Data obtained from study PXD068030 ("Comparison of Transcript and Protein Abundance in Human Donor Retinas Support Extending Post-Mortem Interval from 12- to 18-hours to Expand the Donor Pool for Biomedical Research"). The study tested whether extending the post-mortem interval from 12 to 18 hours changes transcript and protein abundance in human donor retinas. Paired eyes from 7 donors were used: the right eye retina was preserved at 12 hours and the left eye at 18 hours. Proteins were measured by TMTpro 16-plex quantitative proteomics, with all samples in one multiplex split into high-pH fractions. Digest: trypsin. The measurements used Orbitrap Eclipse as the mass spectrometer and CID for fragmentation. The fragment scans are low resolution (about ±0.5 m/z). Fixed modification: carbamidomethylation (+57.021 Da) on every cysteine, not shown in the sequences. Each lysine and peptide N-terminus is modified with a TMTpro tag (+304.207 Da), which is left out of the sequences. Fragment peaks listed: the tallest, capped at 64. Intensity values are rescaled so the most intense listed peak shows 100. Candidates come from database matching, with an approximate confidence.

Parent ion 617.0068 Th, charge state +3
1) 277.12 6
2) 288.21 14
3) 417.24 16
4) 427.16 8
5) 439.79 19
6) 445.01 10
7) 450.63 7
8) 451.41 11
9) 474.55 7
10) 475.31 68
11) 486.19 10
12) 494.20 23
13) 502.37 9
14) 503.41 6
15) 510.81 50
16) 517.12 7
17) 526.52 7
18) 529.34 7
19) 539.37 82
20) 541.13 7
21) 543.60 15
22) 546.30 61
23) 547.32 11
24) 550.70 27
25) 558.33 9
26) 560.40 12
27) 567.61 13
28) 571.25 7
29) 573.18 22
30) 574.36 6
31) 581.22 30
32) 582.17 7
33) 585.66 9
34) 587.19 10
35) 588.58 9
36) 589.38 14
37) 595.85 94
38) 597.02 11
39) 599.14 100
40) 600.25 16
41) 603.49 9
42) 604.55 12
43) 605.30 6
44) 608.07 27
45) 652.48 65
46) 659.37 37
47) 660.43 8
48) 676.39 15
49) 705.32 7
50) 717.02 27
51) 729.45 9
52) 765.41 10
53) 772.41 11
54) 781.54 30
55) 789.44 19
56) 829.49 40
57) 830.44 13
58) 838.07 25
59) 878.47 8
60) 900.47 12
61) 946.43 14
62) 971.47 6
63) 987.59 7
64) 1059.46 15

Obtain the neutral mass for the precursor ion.
(m/z − 1.00728) × 3 = 1847.999 Da.

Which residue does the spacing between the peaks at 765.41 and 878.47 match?
The gap amounts to 113.06; the matching residue is leucine or isoleucine (L/I) at residue mass 113.08.

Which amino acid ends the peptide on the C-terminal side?
R, that is, arginine.

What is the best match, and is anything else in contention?
VDDMLAAGLLEELR, probability 99%

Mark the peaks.
m/z 595.85: b9++
m/z 539.37: b8++
m/z 475.31: b6++
m/z 652.48: b10++
m/z 546.30: y4
m/z 510.81: b7++
m/z 829.49: y7
m/z 659.37: y5
m/z 781.54: b12++
m/z 717.02: b11++
m/z 838.07: b13++
m/z 417.24: y3
m/z 288.21: y2
m/z 830.44: y7 13C
m/z 900.47: y8
m/z 772.41: y6 or b12-H2O++
m/z 547.32: y4 13C
m/z 765.41: b4
m/z 486.19: y9++
m/z 660.43: y5 13C
m/z 878.47: b5
m/z 529.34: y4-NH3
m/z 450.63: y8++
m/z 971.47: y9

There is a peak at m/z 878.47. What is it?
m/z 878.47 is assigned as b5, that is, the first 5 residues (VDDML), charge 1+.